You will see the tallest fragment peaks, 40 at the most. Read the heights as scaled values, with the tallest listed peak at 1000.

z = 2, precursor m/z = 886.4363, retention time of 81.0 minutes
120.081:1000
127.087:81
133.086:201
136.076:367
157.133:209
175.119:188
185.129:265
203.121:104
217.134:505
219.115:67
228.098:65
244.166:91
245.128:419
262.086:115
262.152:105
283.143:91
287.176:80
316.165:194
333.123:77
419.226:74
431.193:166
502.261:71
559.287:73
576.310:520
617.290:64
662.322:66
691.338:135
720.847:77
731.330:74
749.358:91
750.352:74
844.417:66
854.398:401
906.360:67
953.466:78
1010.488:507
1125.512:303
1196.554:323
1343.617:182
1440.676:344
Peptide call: ALFPFAN[Deamidated]GVYDGSGISR
Estimated probability: 0.99
Formula: C81H118N20O25 | Precursor error: +0.2 ppm | Share of listed intensity explained: 75% | Backbone bonds with an ion: 12 of 16 | Protein: Fibrobacter succinogenes major paralogous domain-containing protein (GCM10007049_08020, A0A918PPN3) | Protein positions: 447-463 | Organism: Echinicola pacifica | Stretches of unproven order: A1-L2, G12-I15
Peaks accounted for: 175.12 y1 +R, 262.15 y2 +S, 691.34 y7, 854.40 y8 +Y, 953.47 y9 +V, 1010.49 y10 +G, 1125.51 y11 +N[Deamidated], 1343.62 y13 +FA, 1440.68 y14 +P, 720.85 y14++, 185.13 b2 +AL, 576.31 b5 +FPF, 1196.55 b11, 245.13 y2-NH3, 502.26 y5-NH3, 559.29 y6-NH3, 157.13 a2, 219.12 int(FA), 316.17 int(PFA), 431.19 int(PFAN[Deamidated]), 120.08 immonium F, 136.08 immonium Y

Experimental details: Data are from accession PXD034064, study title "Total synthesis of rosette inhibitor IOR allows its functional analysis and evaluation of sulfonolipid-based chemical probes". Protease: trypsin.